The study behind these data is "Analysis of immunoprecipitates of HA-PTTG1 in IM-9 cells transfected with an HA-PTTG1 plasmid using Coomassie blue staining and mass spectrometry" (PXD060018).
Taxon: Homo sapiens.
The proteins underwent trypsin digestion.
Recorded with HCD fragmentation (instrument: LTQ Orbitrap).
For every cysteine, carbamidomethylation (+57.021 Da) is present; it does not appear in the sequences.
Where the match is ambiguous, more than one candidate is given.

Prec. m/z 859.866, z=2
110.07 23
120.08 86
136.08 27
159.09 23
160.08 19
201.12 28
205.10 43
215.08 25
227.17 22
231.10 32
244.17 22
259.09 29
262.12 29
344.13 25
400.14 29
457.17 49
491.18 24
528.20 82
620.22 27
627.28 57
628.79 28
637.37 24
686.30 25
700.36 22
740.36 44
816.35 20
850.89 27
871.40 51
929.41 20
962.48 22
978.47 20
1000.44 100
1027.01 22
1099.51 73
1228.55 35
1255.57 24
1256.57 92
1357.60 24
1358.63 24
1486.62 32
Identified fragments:
y3 400.14
y4 457.17
y5 528.20
y6 627.28
y7 740.36
y8 871.40
y9 1000.44
y10 1099.51
y11 1228.55
y12 1357.60
b4 491.18
b5 620.22
b2-H2O 215.08
b3-H2O 344.13
a2 205.10
int(TE) 231.10
int(EE) 259.09
imm. H 110.07
Putative IDs:
  MTEEEVEMLVAGHED - firm
PTMs: none
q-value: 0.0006
Source protein: Myosin light polypeptide 6 (MYL6, P60660)
Residues: 120-134
Protein's organism: Homo sapiens
Cleavage: one end was not made by the enzyme
Order not fixed by the main ion series: M1-E3, H13-D15